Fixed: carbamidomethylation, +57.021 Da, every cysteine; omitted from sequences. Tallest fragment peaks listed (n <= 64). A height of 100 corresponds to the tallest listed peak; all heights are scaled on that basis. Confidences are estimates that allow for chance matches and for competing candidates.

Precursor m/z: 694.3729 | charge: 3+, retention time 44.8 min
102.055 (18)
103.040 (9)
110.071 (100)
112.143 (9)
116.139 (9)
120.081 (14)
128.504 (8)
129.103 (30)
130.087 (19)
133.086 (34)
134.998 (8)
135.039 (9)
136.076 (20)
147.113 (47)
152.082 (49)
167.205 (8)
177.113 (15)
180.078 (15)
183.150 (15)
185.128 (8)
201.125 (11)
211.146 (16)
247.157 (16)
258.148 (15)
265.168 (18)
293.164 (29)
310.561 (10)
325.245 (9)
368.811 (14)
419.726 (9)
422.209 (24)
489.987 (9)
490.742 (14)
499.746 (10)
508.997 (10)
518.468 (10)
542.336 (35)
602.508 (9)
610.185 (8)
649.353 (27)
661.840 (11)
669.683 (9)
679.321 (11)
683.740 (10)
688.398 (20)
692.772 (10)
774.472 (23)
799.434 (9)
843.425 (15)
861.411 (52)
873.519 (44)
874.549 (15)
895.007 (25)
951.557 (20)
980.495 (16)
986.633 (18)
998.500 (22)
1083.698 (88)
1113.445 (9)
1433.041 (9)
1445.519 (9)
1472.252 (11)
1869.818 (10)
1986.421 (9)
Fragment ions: 147.113 = y1 +K; 873.519 = y7; 542.336 = y9^2+ +PI; 895.007 = y15^2+; 180.078 = b1 +(ac)-H; 293.164 = b2 +L; 422.209 = b3 +E; 861.411 = b7; 499.746 = b8^2+ +H; 129.103 = y1-H2O; 130.087 = y1-NH3; 258.148 = y2-NH3; 490.742 = b8-H2O^2+; 152.082 = a1; 265.168 = a2; 102.055 = immonium E; 110.071 = immonium H
Candidate peptides:
1. (ac)-HLEINPDHPIVETLRQK | fairly high, 90%
Modifications: acetylation on the N-terminus | Elemental formula: C92H149N27O28 | Theoretical neutral mass: 2080.1065 Da | Mass error: -4.6 ppm | Backbone bonds with an ion: 7 of 16 | Source protein: Heat shock protein HSP 90-beta (HSP90AB1, P08238)

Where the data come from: Sampled organism(s): Homo sapiens. Proteins were subjected to digestion with trypsin. The fragments were produced by HCD.